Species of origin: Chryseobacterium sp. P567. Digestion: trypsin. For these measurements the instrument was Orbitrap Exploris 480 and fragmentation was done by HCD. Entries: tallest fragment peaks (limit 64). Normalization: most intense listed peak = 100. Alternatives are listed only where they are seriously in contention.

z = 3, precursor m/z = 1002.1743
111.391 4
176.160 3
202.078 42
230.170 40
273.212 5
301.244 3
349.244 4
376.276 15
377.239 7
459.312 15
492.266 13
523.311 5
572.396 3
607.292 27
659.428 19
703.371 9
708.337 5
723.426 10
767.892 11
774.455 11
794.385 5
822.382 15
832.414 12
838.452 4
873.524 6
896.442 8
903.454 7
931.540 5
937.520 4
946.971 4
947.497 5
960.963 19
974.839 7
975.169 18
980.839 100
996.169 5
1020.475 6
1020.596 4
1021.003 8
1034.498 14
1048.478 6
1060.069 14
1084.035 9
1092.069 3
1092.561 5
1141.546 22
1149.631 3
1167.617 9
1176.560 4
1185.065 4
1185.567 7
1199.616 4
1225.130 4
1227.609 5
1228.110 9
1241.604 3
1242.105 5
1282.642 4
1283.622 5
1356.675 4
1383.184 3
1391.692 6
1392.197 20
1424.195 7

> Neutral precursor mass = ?
A neutral mass of 3003.501 Da follows from (m/z − 1.00728) × 3.

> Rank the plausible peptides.
(+229.16)-FDDTNPEK(+229.16)EEQEFVDSIM(+15.99)K(+229.16), probability 0.99

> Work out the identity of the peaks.
  230.170 whole tag
  349.244 a_1
  376.276 y_1
  377.239 b_1
  459.312 y_2-CH4SO
  492.266 b_2
  523.311 y_2
  572.396 y_3-CH4SO
  607.292 b_3
  659.428 y_4-CH4SO
  703.371 b_8^2
  708.337 b_4
  723.426 y_4
  767.892 b_9^2
  774.455 y_5-CH4SO
  794.385 a_5
  822.382 b_5
  832.414 b_10^2
  838.452 y_5
  873.524 y_6-CH4SO
  896.442 b_11^2
  937.520 y_6
  960.963 b_12^2
  980.839 parent-CH4SO^3
  996.169 parent-H2O^3
  1020.596 y_7-CH4SO
  1034.498 b_13^2
  1048.478 b_7
  1060.069 y_14-CH4SO^2
  1084.035 b_14^2
  1092.069 y_14^2
  1092.561 y_14^2+i
  1141.546 b_15^2
  1149.631 y_8-CH4SO
  1167.617 y_16-CH4SO^2
  1185.065 b_16^2
  1185.567 b_16^2+i
  1199.616 y_16^2
  1241.604 b_17^2
  1242.105 b_17^2+i

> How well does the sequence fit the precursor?
From the calculated m/z, 1002.1737, an error of +0.6 ppm follows.